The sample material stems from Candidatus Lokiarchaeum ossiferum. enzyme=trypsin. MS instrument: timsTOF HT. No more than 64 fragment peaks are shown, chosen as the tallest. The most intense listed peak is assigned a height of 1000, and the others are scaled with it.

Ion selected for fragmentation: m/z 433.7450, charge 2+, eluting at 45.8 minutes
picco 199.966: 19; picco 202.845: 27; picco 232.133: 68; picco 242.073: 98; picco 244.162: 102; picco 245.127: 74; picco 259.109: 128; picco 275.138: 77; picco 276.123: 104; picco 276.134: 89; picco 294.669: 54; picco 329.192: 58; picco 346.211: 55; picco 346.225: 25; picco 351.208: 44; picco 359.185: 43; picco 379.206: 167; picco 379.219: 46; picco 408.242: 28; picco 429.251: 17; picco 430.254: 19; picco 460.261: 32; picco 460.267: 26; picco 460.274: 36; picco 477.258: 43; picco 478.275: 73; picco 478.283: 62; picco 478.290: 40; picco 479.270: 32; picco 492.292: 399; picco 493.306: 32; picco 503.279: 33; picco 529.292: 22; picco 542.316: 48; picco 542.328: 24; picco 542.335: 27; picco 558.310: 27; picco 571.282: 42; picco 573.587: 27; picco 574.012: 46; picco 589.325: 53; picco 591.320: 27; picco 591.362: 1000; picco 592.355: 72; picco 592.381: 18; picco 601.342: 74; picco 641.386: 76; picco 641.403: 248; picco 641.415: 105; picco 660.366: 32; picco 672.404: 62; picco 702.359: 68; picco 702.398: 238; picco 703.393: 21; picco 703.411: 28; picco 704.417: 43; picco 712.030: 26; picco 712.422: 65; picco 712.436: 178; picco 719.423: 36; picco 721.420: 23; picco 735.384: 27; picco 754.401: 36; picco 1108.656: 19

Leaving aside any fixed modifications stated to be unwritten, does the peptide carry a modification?
Negative.

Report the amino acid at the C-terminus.
The residue is leucine or isoleucine (L/I).

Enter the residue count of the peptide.
A total of 7 residues.

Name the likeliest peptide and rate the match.
FQVFGRI
Confidence: good, 95%
Runners-up: n/a

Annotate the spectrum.
y5 at 591.362, y4 at 492.292, y6-NH3 at 702.398, b2-NH3 at 259.109, b2 at 276.134, y6 at 719.423, b6 at 735.384, internal-VFGR at 460.267

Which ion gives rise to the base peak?
That's y5 at m/z 591.362, in other words the last 5 residues (VFGRI), charge 1+.

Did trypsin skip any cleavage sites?
The count is 1, after R6.

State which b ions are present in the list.
b2 and b6.

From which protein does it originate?
CR-type domain-containing protein (NEF87_000991, A0ABY6HMQ9), residues 350 to 356.